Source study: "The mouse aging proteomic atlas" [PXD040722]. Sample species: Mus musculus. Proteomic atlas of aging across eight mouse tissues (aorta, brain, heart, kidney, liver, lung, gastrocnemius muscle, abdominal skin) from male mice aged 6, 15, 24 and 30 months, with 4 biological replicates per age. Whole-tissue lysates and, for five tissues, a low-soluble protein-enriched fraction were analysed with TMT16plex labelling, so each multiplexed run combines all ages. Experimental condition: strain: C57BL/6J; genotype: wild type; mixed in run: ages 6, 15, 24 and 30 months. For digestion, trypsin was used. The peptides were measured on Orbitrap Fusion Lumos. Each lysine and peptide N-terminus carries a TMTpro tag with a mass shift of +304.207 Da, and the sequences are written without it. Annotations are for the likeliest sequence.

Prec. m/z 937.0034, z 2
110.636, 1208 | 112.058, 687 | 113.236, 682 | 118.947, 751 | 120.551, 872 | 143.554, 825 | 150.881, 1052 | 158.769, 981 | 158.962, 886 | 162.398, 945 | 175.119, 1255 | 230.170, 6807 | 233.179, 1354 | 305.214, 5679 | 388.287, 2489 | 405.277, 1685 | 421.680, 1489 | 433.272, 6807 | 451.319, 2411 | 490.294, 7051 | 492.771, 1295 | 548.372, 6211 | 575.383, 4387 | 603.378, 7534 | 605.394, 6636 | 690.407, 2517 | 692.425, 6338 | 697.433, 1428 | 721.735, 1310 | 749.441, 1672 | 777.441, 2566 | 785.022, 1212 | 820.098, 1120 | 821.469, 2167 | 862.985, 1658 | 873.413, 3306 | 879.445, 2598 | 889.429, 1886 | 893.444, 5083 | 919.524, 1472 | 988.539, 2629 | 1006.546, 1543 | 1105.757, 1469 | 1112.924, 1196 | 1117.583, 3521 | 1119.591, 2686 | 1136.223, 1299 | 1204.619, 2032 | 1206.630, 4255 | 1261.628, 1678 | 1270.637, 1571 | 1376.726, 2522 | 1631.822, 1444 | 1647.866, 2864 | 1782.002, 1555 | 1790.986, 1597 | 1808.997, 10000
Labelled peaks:
- 305.214: intact tag
- 405.277: a1+
- 433.272: b1+
- 451.319: y1+
- 490.294: b2+
- 548.372: y2+
- 575.383: a3+
- 603.378: b3+
- 605.394: y3+
- 690.407: b4+
- 692.425: y4+
- 777.441: b5+
- 821.469: y5+
- 988.539: b7-CH4SO+
- 1117.583: b8-CH4SO+
- 1119.591: y8-CH4SO+
- 1204.619: b9-CH4SO+
- 1206.630: y9-CH4SO+
- 1261.628: b10-CH4SO+
- 1270.637: y9+
- 1376.726: y11-CH4SO+
Call: QGISSM(+15.99)QESGPK [very high]
Precursor error: +0.8 ppm
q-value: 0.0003
Protein's organism: Mus musculus
Order taken from the database: M6-Q7